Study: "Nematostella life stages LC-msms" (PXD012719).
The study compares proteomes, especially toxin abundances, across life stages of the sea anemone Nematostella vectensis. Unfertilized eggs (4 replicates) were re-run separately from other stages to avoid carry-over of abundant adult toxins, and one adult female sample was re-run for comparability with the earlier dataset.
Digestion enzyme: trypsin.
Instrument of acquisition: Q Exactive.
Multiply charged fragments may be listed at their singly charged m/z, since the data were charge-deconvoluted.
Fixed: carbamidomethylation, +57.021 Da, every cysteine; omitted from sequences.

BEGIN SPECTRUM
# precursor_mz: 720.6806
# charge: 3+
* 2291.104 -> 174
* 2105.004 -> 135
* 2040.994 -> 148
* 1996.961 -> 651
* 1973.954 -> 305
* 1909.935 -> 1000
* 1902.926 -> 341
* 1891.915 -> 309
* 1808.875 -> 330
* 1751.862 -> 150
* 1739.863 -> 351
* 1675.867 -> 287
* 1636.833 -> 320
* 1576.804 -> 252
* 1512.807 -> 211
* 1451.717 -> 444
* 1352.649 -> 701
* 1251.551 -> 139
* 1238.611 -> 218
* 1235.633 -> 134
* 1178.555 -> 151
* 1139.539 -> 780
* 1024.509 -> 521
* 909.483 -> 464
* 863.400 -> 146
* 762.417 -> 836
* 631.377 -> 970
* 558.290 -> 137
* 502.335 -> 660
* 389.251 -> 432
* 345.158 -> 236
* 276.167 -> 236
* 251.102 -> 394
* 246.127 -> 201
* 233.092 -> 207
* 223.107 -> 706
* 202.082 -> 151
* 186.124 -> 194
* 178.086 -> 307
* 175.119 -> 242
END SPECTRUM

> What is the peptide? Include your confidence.
YSTGDGKVNVDDFMEILTR [very high, 99%]

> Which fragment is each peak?
175.119: y1; 276.167: y2; 389.251: y3; 502.335: y4; 631.377: y5; 762.417: y6; 909.483: y7; 1024.509: y8; 1139.539: y9; 1238.611: y10; 1352.649: y11; 1451.717: y12; 1636.833: y14; 1751.862: y15; 1808.875: y16; 1909.935: y17; 1996.961: y18; 251.102: b2; 1251.551: b12; 186.124: y3-18^2; 1891.915: y17-18; 233.092: b2-18; 223.107: a2

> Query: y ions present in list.
y1, y2, y3, y4, y5, y6, y7, y8, y9, y10, y11, y12, y14, y15, y16, y17 and y18.

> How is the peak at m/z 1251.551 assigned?
Peak at m/z 1251.551, assigned b12: the first 12 residues (YSTGDGKVNVDD), charge 1+.

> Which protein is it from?
Uncharacterized protein (NEMVEDRAFT_v1g243450, A7S7W7), residues 627 to 645.